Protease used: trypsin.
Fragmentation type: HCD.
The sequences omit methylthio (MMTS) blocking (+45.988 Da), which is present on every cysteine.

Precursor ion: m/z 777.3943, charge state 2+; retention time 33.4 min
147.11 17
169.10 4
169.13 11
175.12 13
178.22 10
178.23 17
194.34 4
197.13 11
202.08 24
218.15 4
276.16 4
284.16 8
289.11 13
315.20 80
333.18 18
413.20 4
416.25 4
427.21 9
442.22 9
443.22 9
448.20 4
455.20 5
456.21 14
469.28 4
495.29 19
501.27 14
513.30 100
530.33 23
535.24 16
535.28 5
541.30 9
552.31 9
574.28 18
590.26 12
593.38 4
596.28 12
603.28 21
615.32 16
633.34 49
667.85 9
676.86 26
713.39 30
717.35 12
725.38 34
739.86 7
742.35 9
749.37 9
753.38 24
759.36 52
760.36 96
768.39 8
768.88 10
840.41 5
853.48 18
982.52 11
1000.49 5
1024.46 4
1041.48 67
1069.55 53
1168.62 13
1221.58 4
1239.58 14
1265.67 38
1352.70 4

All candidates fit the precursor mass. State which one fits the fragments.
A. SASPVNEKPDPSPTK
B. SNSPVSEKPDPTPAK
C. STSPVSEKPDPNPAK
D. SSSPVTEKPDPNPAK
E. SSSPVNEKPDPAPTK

(B)
The b and y ions that match come to 1 for A, 19 for B, 4 for C, 4 for D and 7 for E.

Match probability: 0.99
Identified fragments: 147.11 y1; 169.10 internal PA; 169.13 internal PV-CO; 197.13 internal PV; 202.08 b2; 218.15 y2; 284.16 internal SPV; 289.11 b3; 315.20 y3; 413.20 internal PVSE; 416.25 y4; 495.29 y5-H2O; 513.30 y5; 535.28 y10 2+; 541.30 internal PVSEK; 633.34 y12 2+; 667.85 y13-H2O 2+; 676.86 y13 2+; 725.38 y7; 768.39 prec-H2O 2+; 768.88 prec-NH3 2+; 853.48 y8; 982.52 y9; 1024.46 b10-NH3; 1041.48 b10; 1069.55 y10; 1168.62 y11; 1221.58 b12-H2O; 1239.58 b12; 1265.67 y12; 1352.70 y13